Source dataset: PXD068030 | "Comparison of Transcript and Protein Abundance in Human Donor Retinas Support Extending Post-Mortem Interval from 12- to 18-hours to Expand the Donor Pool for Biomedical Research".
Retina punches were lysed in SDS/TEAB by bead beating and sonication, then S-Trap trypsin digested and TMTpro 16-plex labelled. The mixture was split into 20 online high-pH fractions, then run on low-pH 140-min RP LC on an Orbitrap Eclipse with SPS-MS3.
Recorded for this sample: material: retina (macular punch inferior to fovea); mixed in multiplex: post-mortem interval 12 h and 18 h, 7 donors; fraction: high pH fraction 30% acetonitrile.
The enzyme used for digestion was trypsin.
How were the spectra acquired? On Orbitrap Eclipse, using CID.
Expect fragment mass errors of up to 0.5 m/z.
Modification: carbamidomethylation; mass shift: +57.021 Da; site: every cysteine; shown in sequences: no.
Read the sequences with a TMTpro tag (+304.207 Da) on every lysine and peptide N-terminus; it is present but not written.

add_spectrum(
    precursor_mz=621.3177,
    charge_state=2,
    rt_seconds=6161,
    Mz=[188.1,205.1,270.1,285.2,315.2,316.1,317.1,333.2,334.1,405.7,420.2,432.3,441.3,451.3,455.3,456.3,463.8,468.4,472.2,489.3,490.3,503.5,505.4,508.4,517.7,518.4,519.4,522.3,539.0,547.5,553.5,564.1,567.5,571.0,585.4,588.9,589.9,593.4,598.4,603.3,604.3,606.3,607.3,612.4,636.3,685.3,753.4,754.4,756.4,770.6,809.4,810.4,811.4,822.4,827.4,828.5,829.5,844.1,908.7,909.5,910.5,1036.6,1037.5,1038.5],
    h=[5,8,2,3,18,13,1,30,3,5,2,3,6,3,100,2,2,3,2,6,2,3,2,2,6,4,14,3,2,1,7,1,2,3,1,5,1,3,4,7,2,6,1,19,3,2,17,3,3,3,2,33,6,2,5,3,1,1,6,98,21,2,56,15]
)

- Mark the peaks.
  205.1 = y1+ +W, 333.2 = y2+ +Q, 432.3 = y3+ +V, 489.3 = y4+ +G, 636.3 = y5+ +F, 420.2 = b1+ +D, 606.3 = b2+ +W, 753.4 = b3+ +F, 810.4 = b4+ +G, 909.5 = b5+ +V, 1037.5 = b6+ +Q, 188.1 = y1-NH3+, 315.2 = y2-H2O+, 612.4 = parent-H2O++, 490.3 = y4+ iso1, 607.3 = b2+ iso1, 754.4 = b3+ iso1, 811.4 = b4+ iso1, 910.5 = b5+ iso1, 1038.5 = b6+ iso1

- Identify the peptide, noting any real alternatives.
  * DWFGVQW | 99%

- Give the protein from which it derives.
  Rod outer segment membrane protein 1 (ROM1, Q03395), residues 176 to 182.